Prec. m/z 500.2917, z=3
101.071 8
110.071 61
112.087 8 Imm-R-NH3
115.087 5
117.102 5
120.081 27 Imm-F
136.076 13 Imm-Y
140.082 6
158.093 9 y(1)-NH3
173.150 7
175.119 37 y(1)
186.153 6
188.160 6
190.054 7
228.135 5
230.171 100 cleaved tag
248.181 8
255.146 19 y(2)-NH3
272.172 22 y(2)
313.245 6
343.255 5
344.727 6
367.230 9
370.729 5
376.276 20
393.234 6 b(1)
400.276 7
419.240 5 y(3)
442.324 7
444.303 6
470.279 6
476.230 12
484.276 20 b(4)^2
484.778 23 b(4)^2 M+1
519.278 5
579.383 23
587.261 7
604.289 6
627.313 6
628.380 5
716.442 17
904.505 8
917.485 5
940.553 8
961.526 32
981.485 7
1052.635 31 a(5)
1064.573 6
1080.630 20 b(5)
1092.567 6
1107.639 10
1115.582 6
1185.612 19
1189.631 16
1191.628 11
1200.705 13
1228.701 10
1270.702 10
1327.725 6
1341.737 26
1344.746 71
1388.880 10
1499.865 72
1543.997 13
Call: [+229.1629]-YC[+57.0215]GK[+229.1629]IFPR, 99%
Elemental formula: C64[13C]8H113N15[15N]2O15S
Calculated mass: 1497.8532 Da
Precursor mass error: +0.1 ppm
Bond coverage: 5 of 7
Observed mass: 1497.853 Da
Residues whose order the peaks leave open: C2-K4

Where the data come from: This sample is of Homo sapiens origin. Conditions of this sample: strain: iPSC line with NKX2-1 GFP and SFTPC tdTomato reporters; material: iPSC-derived alveolar epithelial type 2 cells; genotype: doxycycline-inducible KRAS G12D in AAVS1; extract: whole proteome; tmt mix: doxycycline vs vehicle. Proteins were subjected to digestion with trypsin. Instrument used: Q Exactive HF-X. Fragment m/z values are singly charged equivalents where a charge could be assigned, and as recorded otherwise.